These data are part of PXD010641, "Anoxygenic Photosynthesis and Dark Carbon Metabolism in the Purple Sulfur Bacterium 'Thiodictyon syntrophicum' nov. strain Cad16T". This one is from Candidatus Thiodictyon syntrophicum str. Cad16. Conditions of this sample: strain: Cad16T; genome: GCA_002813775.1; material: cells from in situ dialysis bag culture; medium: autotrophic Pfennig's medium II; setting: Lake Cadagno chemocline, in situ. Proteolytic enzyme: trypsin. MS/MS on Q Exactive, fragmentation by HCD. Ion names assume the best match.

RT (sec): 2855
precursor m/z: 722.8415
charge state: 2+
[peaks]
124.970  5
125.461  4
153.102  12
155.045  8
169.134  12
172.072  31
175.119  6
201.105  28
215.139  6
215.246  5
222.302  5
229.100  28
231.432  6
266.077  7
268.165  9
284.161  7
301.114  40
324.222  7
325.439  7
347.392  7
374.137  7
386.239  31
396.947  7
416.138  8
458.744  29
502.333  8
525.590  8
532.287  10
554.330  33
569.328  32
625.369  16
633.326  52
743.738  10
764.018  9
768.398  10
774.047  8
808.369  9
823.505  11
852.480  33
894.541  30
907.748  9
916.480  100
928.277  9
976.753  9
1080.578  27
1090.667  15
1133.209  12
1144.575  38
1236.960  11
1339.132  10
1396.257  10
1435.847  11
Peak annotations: b2-NH3 155.045 | b2 172.072 | int. PSV 284.161 | b3 301.114 | int. PEM(+15.99) 374.137 | y8^2+ 458.744 | y5-CH4SO 569.328 | y5 633.326 | y8-CH4SO 852.480 | y8 916.480 | y10-CH4SO 1080.578 | y10 1144.575
Possible identities: {"NGEPMPSVPEM(+15.99)IK": "very likely"}
Mods: oxidation on M11 | Calculated monoisotopic mass: 1443.6738 Da | Matched intensity: 47% | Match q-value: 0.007 | Protein match: Maltodextrin-binding protein (THSYN_00300, A0A2K8U1U8) | Organism: Candidatus Thiodictyon